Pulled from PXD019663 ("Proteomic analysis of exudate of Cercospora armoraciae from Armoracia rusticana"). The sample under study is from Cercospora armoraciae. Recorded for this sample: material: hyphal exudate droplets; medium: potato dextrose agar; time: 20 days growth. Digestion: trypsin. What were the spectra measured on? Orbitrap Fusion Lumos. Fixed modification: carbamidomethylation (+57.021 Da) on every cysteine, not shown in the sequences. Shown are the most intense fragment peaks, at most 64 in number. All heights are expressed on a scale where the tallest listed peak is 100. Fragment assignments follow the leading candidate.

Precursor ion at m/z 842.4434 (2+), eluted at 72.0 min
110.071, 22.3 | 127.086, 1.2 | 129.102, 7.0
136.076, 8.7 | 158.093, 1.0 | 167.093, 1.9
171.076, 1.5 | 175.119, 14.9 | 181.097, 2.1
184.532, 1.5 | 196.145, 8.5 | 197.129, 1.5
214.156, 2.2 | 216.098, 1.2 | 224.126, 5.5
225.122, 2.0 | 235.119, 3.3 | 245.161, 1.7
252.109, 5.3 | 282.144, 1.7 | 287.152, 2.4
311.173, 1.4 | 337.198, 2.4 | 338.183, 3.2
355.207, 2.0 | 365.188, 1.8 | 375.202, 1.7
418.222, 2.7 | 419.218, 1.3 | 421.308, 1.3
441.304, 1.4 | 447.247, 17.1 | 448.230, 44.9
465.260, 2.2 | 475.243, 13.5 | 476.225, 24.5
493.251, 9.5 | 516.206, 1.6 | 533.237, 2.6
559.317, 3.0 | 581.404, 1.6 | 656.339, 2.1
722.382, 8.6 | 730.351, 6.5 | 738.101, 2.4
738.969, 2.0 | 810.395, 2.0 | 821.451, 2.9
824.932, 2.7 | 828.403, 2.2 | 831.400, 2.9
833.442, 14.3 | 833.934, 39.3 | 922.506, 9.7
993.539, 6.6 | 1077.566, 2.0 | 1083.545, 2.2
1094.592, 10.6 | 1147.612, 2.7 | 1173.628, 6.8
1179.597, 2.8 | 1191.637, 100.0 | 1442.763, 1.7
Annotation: 110.071 = imm(H); 136.076 = imm(Y); 158.093 = y1-NH3; 175.119 = y1; 214.156 = a2; 225.122 = b2-NH3; 235.119 = internal HP; 252.109 = internal GGH; 282.144 = b3-NH3; 338.183 = b4-H2O; 375.202 = y3; 465.260 = a5; 475.243 = b5-H2O; 476.225 = b5-NH3; 493.251 = b5; 559.317 = y5; 656.339 = y12-NH3(2+); 722.382 = y6; 821.451 = y7; 833.442 = parent-H2O(2+); 833.934 = parent-NH3(2+); 922.506 = y8; 993.539 = y9; 1077.566 = y10-NH3; 1094.592 = y10; 1173.628 = y11-H2O; 1179.597 = b12-NH3; 1191.637 = y11
Proposed peptide: QLGGHPTATVYALAER, probability 99%
Calculated monoisotopic mass: 1682.8740 Da; Observed mass: 1682.872 Da; Peptide ends: one end was not made by the enzyme; Stretches of unproven order: Q1-H5, A12-L13, A14-E15